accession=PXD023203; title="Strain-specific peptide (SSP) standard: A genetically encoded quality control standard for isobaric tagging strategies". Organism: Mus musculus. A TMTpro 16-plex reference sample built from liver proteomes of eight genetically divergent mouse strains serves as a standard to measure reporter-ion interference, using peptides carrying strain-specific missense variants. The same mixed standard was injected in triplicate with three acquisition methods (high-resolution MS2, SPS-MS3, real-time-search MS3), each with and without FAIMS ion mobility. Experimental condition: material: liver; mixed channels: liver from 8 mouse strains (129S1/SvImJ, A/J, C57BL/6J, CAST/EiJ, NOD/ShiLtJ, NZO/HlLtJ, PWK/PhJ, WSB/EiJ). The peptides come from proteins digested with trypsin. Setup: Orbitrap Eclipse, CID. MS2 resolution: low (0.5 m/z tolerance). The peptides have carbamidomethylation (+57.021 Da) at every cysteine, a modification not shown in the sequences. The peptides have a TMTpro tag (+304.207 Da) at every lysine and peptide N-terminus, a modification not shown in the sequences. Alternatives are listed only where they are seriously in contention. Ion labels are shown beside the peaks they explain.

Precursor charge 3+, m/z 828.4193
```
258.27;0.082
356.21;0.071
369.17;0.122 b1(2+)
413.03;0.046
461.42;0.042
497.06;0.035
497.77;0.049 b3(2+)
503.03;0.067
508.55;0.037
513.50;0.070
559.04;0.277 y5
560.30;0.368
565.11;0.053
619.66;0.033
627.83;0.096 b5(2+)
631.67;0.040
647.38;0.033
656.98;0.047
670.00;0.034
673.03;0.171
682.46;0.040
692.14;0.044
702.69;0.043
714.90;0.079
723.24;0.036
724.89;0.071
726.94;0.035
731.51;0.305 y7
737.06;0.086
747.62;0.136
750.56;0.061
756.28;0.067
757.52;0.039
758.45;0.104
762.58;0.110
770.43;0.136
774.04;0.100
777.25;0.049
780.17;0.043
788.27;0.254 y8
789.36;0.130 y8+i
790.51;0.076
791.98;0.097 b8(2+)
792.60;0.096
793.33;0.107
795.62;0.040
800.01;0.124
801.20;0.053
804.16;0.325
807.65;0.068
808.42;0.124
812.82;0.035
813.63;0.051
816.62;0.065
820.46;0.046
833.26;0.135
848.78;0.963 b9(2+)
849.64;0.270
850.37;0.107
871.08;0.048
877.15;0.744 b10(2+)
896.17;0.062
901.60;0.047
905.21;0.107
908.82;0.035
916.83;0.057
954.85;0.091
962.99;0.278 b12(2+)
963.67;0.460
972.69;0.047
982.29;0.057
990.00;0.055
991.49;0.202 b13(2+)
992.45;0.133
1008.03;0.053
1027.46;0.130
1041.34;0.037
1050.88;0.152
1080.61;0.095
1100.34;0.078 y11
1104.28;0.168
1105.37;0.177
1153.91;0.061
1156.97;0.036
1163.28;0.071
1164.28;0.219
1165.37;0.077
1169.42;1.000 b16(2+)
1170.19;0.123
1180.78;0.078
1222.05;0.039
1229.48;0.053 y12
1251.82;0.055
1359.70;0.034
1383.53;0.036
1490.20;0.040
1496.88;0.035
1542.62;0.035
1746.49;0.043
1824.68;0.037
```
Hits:
1. KPCPYEQALGGDGPEEQ (0.99)
Mods: only the fixed ones | Chemical formula: C95[13C]14H169N23[15N]4O36S | Calculated mass: 2482.2295 Da | Precursor mass error: +2.6 ppm | Explained intensity: 39% | Bond coverage: 10 of 16 | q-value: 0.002 | Residues the ladder does not order: P2-C3, P4-Y5, Q7-A8, G11-D12, P14-E16